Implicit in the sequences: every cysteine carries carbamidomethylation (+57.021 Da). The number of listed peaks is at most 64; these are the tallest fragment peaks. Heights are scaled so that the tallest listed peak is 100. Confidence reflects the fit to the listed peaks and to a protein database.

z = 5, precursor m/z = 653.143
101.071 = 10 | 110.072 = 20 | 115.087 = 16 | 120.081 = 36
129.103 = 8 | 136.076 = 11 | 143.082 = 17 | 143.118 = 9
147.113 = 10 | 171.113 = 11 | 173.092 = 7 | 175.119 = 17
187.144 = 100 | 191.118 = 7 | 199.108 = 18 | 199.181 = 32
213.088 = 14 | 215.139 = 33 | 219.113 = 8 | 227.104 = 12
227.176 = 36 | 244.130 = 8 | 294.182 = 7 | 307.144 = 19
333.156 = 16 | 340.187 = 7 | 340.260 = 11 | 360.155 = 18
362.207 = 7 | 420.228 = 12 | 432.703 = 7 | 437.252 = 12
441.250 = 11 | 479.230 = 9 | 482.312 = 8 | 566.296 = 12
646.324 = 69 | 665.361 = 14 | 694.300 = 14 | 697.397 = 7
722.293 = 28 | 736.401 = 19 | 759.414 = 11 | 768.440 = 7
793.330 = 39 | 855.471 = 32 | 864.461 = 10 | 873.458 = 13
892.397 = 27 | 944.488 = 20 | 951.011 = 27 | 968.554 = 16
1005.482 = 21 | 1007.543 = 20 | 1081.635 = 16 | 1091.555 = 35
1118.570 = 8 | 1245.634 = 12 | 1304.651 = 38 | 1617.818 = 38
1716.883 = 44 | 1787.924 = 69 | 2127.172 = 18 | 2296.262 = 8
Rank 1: AATPEGM(ox)GPHAVILLAVSERPFHQAVEYVR, 0.95
Monoisotopic mass: 3260.6765 Da
Intensity explained: 36%
Backbone bonds with an ion: 15 of 29
Order taken from the database: P4-V12, S18-R20, P21-H23, Y28-V29
Peak assignments:
101.071 = 10 <imm Q> | 110.072 = 20 <imm H> | 115.087 = 16 <a2> | 120.081 = 36 <imm F>
129.103 = 8 <?> | 136.076 = 11 <imm Y> | 143.082 = 17 <b2> | 143.118 = 9 <?>
147.113 = 10 <?> | 171.113 = 11 <?> | 173.092 = 7 <?> | 175.119 = 17 <y1>
187.144 = 100 <?> | 191.118 = 7 <?> | 199.108 = 18 <?> | 199.181 = 32 <?>
213.088 = 14 <?> | 215.139 = 33 <?> | 219.113 = 8 <?> | 227.104 = 12 <?>
227.176 = 36 <?> | 244.130 = 8 <b3> | 294.182 = 7 <?> | 307.144 = 19 <?>
333.156 = 16 <?> | 340.187 = 7 <?> | 340.260 = 11 <int. ILL> | 360.155 = 18 <?>
362.207 = 7 <?> | 420.228 = 12 <y3-NH3> | 432.703 = 7 <?> | 437.252 = 12 <y3>
441.250 = 11 <?> | 479.230 = 9 <?> | 482.312 = 8 <?> | 566.296 = 12 <y4>
646.324 = 69 <?> | 665.361 = 14 <y5> | 694.300 = 14 <?> | 697.397 = 7 <?>
722.293 = 28 <?> | 736.401 = 19 <y6> | 759.414 = 11 <?> | 768.440 = 7 <?>
793.330 = 39 <?> | 855.471 = 32 <?> | 864.461 = 10 <y7> | 873.458 = 13 <?>
892.397 = 27 <?> | 944.488 = 20 <?> | 951.011 = 27 <y16 2+> | 968.554 = 16 <?>
1005.482 = 21 <?> | 1007.543 = 20 <y17 2+> | 1081.635 = 16 <?> | 1091.555 = 35 <?>
1118.570 = 8 <?> | 1245.634 = 12 <y10> | 1304.651 = 38 <?> | 1617.818 = 38 <y13>
1716.883 = 44 <y14> | 1787.924 = 69 <y15> | 2127.172 = 18 <y18> | 2296.262 = 8 <?>

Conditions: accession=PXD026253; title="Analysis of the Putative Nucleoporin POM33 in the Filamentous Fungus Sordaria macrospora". Organism: Sordaria macrospora. Experimental condition: material: mycelium; medium: biomalt maize medium (BMM), liquid; time: 3 days growth; extract: anti-TagRFP-T pulldown, in-gel tryptic digest. Digested with trypsin. For these measurements the instrument was Q Exactive HF. The peak lists were processed by MaxQuant, which moves fragments of known charge to their 1+ m/z.